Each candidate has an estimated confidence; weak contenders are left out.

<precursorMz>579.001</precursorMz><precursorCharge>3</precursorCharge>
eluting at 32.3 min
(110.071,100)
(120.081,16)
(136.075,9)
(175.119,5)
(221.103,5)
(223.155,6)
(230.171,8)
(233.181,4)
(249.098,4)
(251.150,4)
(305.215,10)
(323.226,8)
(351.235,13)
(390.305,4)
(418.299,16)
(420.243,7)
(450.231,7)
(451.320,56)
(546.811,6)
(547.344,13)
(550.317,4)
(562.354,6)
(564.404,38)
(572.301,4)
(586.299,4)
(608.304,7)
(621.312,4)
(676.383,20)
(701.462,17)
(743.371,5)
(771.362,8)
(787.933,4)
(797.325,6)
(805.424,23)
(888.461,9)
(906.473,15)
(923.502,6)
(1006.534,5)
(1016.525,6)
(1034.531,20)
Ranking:
1. [+304.2071]-IEEETQHLK[+304.2071] | 0.99
PTMs: a TMTpro tag on the N-terminus and a TMTpro tag on K9 | Calculated monoisotopic mass: 1733.9809 Da | Intensity explained: 74% | Bond coverage: 8 of 8 | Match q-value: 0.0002 | From protein: DNA replication ATP-dependent helicase/nuclease DNA2 (DNA2, P51530) | Residues: 426-434 | Species: Homo sapiens | Observed mass: 1733.981 Da | Order not shown by the fragments: none
What each peak is:
imm(H) 110.071
int. HL-CO 223.155
int. HL 251.150
tag ion 305.215
y3^2 351.235
a1 390.305
b1 418.299
y1 451.320
b2 547.344
y2 564.404
b7^2 586.299
b3 676.383
y3 701.462
b4 805.424
b5-H2O 888.461
b5 906.473
a6 1006.534
b6-H2O 1016.525
b6 1034.531

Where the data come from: In terms of species, the sample is from Homo sapiens. Experimental condition: material: cells. The enzyme used for digestion was trypsin. Fragmented by HCD.